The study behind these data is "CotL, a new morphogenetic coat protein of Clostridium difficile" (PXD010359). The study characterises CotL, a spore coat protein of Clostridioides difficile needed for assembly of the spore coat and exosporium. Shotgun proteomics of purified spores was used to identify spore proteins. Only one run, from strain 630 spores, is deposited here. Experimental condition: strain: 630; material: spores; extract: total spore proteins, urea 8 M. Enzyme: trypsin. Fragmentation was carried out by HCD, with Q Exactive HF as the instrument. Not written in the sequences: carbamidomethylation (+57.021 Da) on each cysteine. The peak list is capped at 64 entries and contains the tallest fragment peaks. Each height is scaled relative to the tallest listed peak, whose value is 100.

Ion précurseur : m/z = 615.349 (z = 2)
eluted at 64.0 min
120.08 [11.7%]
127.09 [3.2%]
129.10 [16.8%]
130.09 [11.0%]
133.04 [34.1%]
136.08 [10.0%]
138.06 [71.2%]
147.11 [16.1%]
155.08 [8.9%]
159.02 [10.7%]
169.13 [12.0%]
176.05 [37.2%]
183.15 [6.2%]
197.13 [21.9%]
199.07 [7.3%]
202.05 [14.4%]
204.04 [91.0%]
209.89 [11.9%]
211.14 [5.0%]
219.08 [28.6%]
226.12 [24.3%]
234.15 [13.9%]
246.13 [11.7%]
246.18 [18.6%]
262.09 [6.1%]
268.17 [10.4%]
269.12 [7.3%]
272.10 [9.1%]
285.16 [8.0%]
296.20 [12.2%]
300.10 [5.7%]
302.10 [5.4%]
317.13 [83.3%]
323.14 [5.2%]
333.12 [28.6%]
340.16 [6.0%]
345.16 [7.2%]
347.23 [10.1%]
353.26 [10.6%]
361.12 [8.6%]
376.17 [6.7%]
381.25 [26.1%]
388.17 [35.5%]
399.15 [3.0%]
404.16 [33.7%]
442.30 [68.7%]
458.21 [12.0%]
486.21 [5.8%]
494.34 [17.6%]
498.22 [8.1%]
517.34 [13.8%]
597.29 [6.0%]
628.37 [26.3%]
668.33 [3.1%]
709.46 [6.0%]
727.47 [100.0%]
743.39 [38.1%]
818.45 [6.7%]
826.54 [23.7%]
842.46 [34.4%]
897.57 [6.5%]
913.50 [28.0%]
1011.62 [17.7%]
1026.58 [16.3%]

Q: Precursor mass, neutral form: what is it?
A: Applying (m/z − 1.00728) × 2 yields 1228.683 Da.

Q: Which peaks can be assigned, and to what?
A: 147.11 = y1 | 234.15 = y2 | 347.23 = y3 | 517.34 = y5 | 727.47 = y7 | 826.54 = y8 | 897.57 = y9 | 1011.62 = y10 | 219.08 = b2 | 333.12 = b3 | 404.16 = b4 | 129.10 = y1-H2O | 130.09 = y1-NH3 | 442.30 = y4-H2O | 709.46 = y7-H2O | 155.08 = b2-CH4SO | 269.12 = b3-CH4SO | 340.16 = b4-CH4SO | 486.21 = b5-NH3 | 376.17 = a4 | 268.17 = int(AVP) | 285.16 = int(NAV) | 381.25 = int(AVPI) | 494.34 = int(PIGLI)

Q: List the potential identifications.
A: AM(+15.99)NAVPIGLISK - 99%

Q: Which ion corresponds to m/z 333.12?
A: m/z 333.12: b3, the first 3 residues (AMN), charge 1+.